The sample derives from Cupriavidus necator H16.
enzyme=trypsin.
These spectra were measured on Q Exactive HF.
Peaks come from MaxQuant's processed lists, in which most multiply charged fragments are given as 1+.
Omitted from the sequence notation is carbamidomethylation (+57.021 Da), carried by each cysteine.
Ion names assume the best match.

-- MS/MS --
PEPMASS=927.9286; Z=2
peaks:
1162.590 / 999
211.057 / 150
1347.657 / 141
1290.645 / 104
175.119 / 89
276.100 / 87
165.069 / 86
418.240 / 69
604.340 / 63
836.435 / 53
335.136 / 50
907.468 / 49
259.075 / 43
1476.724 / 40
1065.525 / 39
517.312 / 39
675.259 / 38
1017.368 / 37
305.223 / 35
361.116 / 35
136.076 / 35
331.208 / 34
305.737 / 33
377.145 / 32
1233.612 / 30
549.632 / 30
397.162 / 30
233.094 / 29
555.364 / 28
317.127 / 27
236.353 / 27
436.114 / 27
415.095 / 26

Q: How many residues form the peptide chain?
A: 19 residues.

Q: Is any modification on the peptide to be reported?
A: Yes, modified as follows: oxidation on M3.

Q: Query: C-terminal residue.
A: Arginine, written R.

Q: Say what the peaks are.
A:
  175.119 y1
  331.208 y3
  418.240 y4
  517.312 y5
  604.340 y6
  836.435 y8
  907.468 y9
  1065.525 y11
  1162.590 y12
  1233.612 y13
  1290.645 y14
  1347.657 y15
  233.094 b2
  675.259 b7-H2O
  276.100 internal M(+15.99)Q
  377.145 internal TM(+15.99)Q

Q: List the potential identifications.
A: MTM(+15.99)QGGAPGTATMSVSGVR, very likely; M(+15.99)TMQGGAPGTATMSVSGVR, long shot

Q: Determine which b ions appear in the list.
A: b2.

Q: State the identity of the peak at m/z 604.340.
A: The peak at m/z 604.340 is y6: the last 6 residues (SVSGVR), charge 1+.